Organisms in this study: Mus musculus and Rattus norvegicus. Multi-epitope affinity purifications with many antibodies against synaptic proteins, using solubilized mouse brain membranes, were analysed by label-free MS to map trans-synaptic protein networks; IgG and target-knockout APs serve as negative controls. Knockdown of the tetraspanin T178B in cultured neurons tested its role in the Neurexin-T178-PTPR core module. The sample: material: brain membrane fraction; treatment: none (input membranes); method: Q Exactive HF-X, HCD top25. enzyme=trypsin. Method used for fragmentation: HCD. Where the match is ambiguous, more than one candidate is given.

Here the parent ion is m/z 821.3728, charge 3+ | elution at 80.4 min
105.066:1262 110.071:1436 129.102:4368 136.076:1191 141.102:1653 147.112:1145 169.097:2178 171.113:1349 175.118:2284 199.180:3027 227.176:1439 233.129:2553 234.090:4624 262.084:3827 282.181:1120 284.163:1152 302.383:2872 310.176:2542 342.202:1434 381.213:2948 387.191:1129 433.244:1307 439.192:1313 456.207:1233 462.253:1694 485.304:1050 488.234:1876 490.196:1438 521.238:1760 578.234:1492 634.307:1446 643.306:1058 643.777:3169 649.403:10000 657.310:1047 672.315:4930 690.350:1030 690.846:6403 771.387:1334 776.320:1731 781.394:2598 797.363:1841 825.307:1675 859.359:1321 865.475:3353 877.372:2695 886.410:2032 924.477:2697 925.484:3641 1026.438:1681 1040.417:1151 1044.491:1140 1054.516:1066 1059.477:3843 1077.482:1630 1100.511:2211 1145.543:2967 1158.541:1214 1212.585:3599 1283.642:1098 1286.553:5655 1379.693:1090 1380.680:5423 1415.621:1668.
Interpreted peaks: 462.253 is y4 | 634.307 is y6 | 797.363 is y7 | 1026.438 is y9 | 1286.553 is y11 | 643.777 is y11^2+ | 776.320 is b6 | 877.372 is b7 | 439.192 is b7^2+ | 1077.482 is b9 | 859.359 is b7-H2O | 1059.477 is b9-H2O | 1158.541 is b10-H2O | 284.163 is internal SVP | 490.196 is internal PYND | 136.076 is immonium Y
Putative IDs:
1. KTC[+57.0215]EEQTLSVPYNDYGDSKDI (0.90)
Mods: carbamidomethylation on C3; Monoisotopic mass: 2461.0955 Da; Precursor error: +0.4 ppm; Intensity explained: 22%; Backbone bonds with an ion: 8 of 20; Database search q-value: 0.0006; Observed mass: 2461.097 Da; Residues whose order the peaks leave open: K1-Q6, L8-S9, P11-Y12, N13-D14, G16-D17, S18-I21